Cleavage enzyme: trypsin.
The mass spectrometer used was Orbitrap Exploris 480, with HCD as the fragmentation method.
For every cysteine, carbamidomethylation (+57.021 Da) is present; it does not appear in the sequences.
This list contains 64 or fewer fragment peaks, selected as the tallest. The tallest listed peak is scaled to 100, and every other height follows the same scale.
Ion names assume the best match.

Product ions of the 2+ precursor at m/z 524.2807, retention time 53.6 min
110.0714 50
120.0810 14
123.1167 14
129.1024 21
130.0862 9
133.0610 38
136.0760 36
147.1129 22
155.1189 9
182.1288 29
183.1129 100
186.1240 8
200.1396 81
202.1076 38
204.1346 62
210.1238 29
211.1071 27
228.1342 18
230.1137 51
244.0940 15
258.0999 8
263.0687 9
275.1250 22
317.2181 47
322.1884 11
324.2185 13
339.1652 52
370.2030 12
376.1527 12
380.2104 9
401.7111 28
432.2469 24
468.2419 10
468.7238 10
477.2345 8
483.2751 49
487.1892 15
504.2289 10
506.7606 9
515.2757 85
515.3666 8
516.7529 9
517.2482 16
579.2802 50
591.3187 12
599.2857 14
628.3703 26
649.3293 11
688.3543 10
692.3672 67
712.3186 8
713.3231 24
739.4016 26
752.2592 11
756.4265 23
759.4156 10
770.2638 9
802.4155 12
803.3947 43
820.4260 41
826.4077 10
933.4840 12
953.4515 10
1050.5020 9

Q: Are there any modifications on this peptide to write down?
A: Reportable modification: yes; oxidation on M5.

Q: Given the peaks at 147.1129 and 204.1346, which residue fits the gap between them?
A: The two peaks differ by 57.0217; this matches glycine (G), residue mass 57.0215.

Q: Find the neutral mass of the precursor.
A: It comes to 1046.547 Da, via (m/z − 1.00728) × 2.

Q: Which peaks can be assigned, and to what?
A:
147.1129,y1+ +K
204.1346,y2+ +G
317.2181,y3+ +L
432.2469,y4+ +D
579.2802,y5+ +M[Oxidation]
692.3672,y6+ +L
820.4260,y7+ +Q
228.1342,b2+ +QV
129.1024,y1-H2O+
130.0862,y1-NH3+
186.1240,y2-H2O+
628.3703,y6-CH4SO+
756.4265,y7-CH4SO+
802.4155,y7-H2O+
803.3947,y7-NH3+
401.7111,y7-H2O++
210.1238,b2-H2O+
211.1071,b2-NH3+
339.1652,b3-NH3+
599.2857,b5-NH3+
713.3231,b6-H2O+
826.4077,b7-H2O+
200.1396,a2+
515.2757,prec-H2O++
263.0687,internal-M[Oxidation]D
376.1527,internal-LM[Oxidation]D

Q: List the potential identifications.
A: QVQLM[Oxidation]DLGK
Estimated probability: 99%

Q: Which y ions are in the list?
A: y1, y2, y3, y4, y5, y6 and y7.